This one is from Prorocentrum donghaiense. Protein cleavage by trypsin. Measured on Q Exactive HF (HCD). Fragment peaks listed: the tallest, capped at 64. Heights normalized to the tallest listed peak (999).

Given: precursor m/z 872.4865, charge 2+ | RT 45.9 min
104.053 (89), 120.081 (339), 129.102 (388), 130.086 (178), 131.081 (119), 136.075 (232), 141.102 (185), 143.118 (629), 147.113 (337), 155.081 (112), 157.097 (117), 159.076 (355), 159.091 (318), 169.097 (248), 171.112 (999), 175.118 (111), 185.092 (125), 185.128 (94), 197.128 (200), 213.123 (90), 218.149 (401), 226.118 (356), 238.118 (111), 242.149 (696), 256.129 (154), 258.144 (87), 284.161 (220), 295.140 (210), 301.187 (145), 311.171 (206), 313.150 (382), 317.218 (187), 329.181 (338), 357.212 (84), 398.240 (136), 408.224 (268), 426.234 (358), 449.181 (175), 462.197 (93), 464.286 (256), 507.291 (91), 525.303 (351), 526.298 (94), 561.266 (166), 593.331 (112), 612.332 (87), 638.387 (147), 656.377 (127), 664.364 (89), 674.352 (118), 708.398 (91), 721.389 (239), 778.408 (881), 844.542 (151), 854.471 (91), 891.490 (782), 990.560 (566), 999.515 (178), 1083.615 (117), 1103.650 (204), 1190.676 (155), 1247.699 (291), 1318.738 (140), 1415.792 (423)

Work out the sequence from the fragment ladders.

A precursor at m/z 872.4865 with charge 2+ means a neutral mass of 1742.958 Da.

y ladder from the C-terminus, baseline water + proton = 19.018:
y1 147.113: +128.095 = K
y2 218.149: +71.036 = A
y3 317.218: +99.069 = V
y4 464.286: +147.068 = F
y5 593.331: +129.045 = E
y6 664.364: +71.033 = A
y7 721.389: +57.025 = G
y8 778.408: +57.019 = G
y9 891.490: +113.082 = L/I
y10 990.560: +99.070 = V
y11 1103.650: +113.090 = L/I
y12 1190.676: +87.026 = S
y13 1247.699: +57.023 = G
y14 1318.738: +71.039 = A
y15 1415.792: +97.054 = P
Spacing between the final y ion and MH+: 328.17 = residues left unassigned

b ladder (N-terminus first), start = proton (1.007):
b2 171.112: +170.105 = possibly A + V, or G + L/I
b3 242.149: +71.037 = A
b4 329.181: +87.032 = S
b5 426.234: +97.053 = P

Putting the steps together: (170.105 Da)ASPAGSLVLGGAEFVAK. This is not a full sequence. Any L could be I.

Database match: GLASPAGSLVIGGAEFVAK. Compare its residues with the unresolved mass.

GL weighs 170.106, for the gap of 170.105.
Calculated mass 1742.957 Da; observed 1742.958 Da.

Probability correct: 99%
Fragment matches: 171.112 b2; 778.408 y8; 891.490 y9; 242.149 b3; 143.118 a2; 990.560 y10; 1415.792 y15; 218.149 y2; 129.102 y1-H2O; 313.150 internal-SPAG; 426.234 b5; 226.118 internal-PAG; 159.076 internal-AS; 525.303 internal-PAGSLV; 120.081 immonium F; 329.181 b4; 147.113 y1; 1247.699 y13; 408.224 b5-H2O; 464.286 y4; 169.097 internal-PA; 721.389 y7; 311.171 b4-H2O; 1103.650 y11; 317.218 y3; 141.102 internal-PA-CO; 130.086 y1-NH3; 1190.676 y12; 256.129 internal-ASP; 301.187 a4; 1318.738 y14; 398.240 a5; 185.092 internal-SP; 131.081 internal-AS-CO; 157.097 internal-SP-CO; 593.331 y5; 238.118 internal-ASP-H2O; 185.128 internal-LA; 708.398 y15(2+); 664.364 y6; 258.144 internal-GSL; 357.212 internal-GSLV